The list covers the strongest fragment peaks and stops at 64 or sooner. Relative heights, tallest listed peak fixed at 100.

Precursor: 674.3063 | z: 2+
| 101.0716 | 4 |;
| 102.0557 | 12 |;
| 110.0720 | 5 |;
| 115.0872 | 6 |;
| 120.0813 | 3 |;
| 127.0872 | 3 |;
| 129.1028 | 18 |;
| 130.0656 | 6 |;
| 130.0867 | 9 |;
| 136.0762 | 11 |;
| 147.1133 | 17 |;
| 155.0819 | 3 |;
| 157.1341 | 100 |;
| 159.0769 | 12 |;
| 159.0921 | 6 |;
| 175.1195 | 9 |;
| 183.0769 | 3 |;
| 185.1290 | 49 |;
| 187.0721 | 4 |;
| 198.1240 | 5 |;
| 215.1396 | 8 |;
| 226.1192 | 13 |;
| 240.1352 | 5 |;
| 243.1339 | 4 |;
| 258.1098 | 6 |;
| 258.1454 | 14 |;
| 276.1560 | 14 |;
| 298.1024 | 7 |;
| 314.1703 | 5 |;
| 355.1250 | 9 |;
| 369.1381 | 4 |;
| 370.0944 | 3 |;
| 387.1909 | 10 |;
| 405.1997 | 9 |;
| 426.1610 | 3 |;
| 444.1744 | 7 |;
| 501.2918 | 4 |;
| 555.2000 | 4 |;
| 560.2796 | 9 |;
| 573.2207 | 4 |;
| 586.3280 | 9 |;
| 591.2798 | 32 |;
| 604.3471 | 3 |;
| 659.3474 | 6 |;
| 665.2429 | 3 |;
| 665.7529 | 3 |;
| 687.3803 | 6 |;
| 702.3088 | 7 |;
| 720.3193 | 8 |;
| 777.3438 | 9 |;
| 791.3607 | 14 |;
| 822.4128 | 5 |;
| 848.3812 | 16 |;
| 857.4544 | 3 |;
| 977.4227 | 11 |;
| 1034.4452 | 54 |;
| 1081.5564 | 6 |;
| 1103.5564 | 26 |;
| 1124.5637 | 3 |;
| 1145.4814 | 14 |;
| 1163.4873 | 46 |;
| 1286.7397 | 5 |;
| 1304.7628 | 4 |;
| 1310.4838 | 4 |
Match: ALEGE[Carbamidomethyl]AEWEEK 60%; alternatively ALEGEAE[Carbamidomethyl]WEEK 10%
Localization is not certain.
Fragment annotation (first sequence): {"y1": 147.1133, "y2": 276.1560, "y3": 405.1997, "y4": 591.2798, "y5": 720.3193, "y6": 791.3607, "y7": 977.4227, "y8": 1034.4452, "y9": 1163.4873, "b2": 185.1290, "b3": 314.1703, "y1-18": 129.1028, "y1-17": 130.0867, "y2-18": 258.1454, "y3-18": 387.1909, "y5-18": 702.3088, "y9-18": 1145.4814, "a2": 157.1341, "internal EG-28": 159.0769, "internal EG": 187.0721, "internal LE-28": 215.1396, "internal LE": 243.1339, "internal E[Carbamidomethyl]A": 258.1098, "internal EGE[Carbamidomethyl]A": 444.1744, "Imm-E": 102.0557, "Imm-W": 159.0921}

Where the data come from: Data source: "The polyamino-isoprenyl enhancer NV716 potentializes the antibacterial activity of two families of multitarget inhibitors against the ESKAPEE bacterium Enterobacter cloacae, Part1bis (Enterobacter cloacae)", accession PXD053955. Biological source: Enterobacter cloacae. Recorded for this sample: strain: ATCC 23355; material: cell lysate; extract: streptavidin enrichment of click-labelled proteins. The sample was digested using trypsin. Mass spectrometer used: Q Exactive Plus. Charge deconvolution was applied to those fragments whose charge was readable.